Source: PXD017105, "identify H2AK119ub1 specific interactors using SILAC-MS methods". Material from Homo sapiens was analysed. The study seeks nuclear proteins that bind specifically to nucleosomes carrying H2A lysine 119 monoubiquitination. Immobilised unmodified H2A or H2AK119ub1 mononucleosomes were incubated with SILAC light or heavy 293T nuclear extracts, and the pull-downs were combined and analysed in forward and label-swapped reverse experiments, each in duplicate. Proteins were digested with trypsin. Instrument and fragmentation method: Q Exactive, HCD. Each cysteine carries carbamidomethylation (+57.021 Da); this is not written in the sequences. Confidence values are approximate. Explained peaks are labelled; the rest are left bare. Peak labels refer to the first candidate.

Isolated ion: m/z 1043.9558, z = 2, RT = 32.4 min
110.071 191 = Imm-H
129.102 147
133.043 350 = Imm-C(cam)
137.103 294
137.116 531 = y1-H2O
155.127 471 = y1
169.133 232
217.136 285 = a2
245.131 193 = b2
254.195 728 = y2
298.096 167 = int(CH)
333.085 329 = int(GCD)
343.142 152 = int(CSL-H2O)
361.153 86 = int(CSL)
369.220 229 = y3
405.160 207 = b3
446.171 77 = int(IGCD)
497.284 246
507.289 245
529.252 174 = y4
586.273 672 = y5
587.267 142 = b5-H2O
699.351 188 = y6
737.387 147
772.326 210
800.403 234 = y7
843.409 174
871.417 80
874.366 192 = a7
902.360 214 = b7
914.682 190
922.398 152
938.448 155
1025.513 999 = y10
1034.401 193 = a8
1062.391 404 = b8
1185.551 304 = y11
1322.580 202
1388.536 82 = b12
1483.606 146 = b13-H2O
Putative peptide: LMCSLCHCPGATIGCDVK(+8) (confidence 0.99)
PTMs: a heavy SILAC label on K18 | Chemical formula: C77[13C]6H139N23[15N]2O27S5 | Precursor mass error: -2.3 ppm | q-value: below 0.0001 | Protein: PHD finger protein 6 (PHF6, Q8IWS0) | Position in protein: 80-97 | Measured neutral mass: 2085.897 Da | Order not shown by the fragments: L1-M2, S4-H7, P9-A11